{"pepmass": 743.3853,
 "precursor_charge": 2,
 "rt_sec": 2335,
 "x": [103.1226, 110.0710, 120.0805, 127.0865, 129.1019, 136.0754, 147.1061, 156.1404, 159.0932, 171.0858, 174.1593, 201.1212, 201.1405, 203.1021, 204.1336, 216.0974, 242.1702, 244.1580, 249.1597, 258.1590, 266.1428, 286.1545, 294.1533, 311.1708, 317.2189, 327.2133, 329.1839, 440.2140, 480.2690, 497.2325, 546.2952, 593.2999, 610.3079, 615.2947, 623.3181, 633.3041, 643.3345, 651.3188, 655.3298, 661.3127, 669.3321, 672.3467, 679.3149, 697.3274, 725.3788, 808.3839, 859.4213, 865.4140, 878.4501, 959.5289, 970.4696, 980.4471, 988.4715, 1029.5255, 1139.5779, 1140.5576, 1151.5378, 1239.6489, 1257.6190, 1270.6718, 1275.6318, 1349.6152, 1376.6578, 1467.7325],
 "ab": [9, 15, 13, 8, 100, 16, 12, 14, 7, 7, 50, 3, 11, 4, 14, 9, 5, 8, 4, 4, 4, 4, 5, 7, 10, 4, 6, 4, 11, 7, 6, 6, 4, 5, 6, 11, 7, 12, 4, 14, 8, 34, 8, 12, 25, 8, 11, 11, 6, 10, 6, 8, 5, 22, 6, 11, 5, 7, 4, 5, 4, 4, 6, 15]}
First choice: QSIQGLN[+0.9840]TYYLGK
Conf.: probable
Mods: deamidation on N7 | Elemental formula: C67H104N16O22 | Monoisotopic mass: 1484.7511 Da | Bonds covered: 7 of 12 | Neutral mass: 1484.756 Da
Assignments: 129.1019 -> y1-H2O; 1029.5255 -> y9; 136.0754 -> Y immonium; 204.1336 -> y2; 1140.5576 -> y10-NH3; 859.4213 -> y7; 317.2189 -> y3; 216.0974 -> b2; 497.2325 -> b5-NH3; 311.1708 -> b3-H2O; 643.3345 -> y5; 329.1839 -> b3; 1139.5779 -> y10-H2O; 1151.5378 -> b10-H2O; 988.4715 -> b9-H2O; 1270.6718 -> y11; 440.2140 -> b4-NH3

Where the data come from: Proteins were subjected to digestion with trypsin.